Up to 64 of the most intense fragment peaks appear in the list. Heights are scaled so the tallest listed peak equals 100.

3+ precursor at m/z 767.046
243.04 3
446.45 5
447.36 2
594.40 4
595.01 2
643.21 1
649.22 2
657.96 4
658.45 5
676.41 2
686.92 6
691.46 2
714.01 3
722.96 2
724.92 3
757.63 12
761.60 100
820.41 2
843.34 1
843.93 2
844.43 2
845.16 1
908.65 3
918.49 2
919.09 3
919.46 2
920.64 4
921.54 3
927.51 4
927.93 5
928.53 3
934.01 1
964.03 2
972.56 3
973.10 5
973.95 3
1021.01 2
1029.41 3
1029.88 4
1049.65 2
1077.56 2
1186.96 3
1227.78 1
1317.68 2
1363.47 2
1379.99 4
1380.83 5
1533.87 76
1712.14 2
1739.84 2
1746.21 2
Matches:
1. ELIEELEEKHEYPVDIWK [99%]
Calculated monoisotopic mass: 2298.1420 Da
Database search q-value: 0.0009
Protein match: Acyl-CoA dehydrogenase (acdA1, A0A975B665)
Residues: 27-44
Taxon: Desulfonema limicola
Observed mass: 2298.116 Da
Order not shown by the fragments: E1-L2, L6-E8, V14-D15, I16-K18
Interpreted peaks:
446.45 y3
757.63 y6
920.64 y7
1049.65 y8
1186.96 y9
657.96 y10(2+)
843.93 y13(2+)
972.56 y15(2+)
1029.41 y16(2+)
1379.99 b11
820.41 b13(2+)
927.93 b15(2+)
447.36 y3+i
921.54 y7+i

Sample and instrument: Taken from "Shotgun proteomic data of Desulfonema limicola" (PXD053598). The sample was prepared from Desulfonema limicola str. Jadebusen. Sample details: strain: Jadebusen; material: cells; extract: whole-cell urea/thiourea lysate, tryptic in-solution digest (shotgun). Digestion: trypsin. Note that the instrument was Bruker Daltonics amaZon series. MS2 resolution: low (0.5 m/z tolerance).